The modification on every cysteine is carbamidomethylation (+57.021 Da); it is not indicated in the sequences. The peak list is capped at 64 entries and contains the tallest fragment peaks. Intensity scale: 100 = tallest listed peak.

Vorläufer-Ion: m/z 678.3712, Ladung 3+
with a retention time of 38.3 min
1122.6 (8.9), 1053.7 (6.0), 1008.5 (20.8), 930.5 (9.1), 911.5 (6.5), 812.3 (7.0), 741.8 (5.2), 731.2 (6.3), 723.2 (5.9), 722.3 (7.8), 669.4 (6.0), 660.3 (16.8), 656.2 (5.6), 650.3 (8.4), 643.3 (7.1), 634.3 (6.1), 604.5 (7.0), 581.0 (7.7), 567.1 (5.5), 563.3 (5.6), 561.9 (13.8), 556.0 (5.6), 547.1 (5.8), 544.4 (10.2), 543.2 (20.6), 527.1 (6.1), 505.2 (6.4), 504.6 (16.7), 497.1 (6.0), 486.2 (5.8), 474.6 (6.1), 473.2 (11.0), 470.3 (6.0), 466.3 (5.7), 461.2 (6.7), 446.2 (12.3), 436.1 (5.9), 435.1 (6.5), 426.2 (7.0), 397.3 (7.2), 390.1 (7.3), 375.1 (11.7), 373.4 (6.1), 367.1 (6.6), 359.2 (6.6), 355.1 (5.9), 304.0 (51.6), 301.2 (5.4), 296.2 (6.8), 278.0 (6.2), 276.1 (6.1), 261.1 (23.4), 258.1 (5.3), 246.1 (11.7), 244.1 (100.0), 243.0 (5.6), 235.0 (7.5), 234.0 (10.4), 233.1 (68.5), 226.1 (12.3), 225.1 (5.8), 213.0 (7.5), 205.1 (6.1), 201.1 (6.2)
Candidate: FIETVGTYNPVAK[Butyryl]PAEVK
Conf.: 85%
Alternatives: something else, probability 15%
Mods: butyrylation on K13 | Chemical formula: C95H149N21O28 | Mass error: +1.8 ppm | Explained intensity: 33% | Cleavages seen: 10 of 17 | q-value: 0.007 | Source protein: Small ribosomal subunit protein bS16 (rpsP, P21474) | Species: Bacillus subtilis | Measured neutral mass: 2032.092 Da | Order not shown by the fragments: F1-I2, T4-V5, G6-T7, P10-K13, V17-K18
Peak labels: [(233.1, "a2"), (246.1, "y2"), (261.1, "b2"), (375.1, "y3"), (390.1, "b3"), (446.2, "y4"), (473.2, "b4-H2O"), (504.6, "y9(2+) or b9-H2O(2+)"), (543.2, "y5"), (561.9, "y10(2+) or b10(2+)"), (643.3, "y11(2+)"), (722.3, "y13(2+)"), (1008.5, "y9"), (1122.6, "y10")]

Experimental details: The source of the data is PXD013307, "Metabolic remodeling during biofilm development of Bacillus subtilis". Sample origin: Bacillus subtilis subsp. subtilis NCIB 3610 = ATCC 6051 = DSM 10. Recorded for this sample: strain: NCIB 3610; material: pellicle biofilm cells; time: 32 h. Proteins were subjected to digestion with trypsin. Method used for fragmentation: HCD. Low-resolution MS/MS; allow 0.5 m/z on fragment masses.